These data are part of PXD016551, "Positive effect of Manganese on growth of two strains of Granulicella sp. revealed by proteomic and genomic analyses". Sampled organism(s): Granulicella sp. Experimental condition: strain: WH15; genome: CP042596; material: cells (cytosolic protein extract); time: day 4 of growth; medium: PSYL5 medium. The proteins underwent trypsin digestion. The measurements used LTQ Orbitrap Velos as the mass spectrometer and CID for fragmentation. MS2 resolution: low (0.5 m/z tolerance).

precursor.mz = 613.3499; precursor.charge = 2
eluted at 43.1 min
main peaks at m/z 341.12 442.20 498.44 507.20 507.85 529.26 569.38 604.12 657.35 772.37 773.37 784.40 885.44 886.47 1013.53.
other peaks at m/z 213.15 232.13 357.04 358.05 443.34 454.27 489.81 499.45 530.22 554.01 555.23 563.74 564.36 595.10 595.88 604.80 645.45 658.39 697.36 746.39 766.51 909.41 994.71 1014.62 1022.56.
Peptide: VIQIDQSPIGR (confident, 99%)
Modifications: none; Formula: C53H92N16O17; Calculated mass: 1224.6826 Da; Precursor mass error: +2.1 ppm; Matched intensity: 66%; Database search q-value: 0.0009; Precursor neutral mass: 1224.685 Da
Peak annotations: b2 = 213.15; y2 = 232.13; b3 = 341.12; y4 = 442.20; b4 = 454.27; y9++ = 507.20; y5 = 529.26; y5 iso1 = 530.22; y10++ = 563.74; b5 = 569.38; y6 = 657.35; y6 iso1 = 658.39; b6 = 697.36; y7 = 772.37; y7 iso1 = 773.37; b7 = 784.40; y8 = 885.44; y8 iso1 = 886.47; y9 = 1013.53; y9 iso1 = 1014.62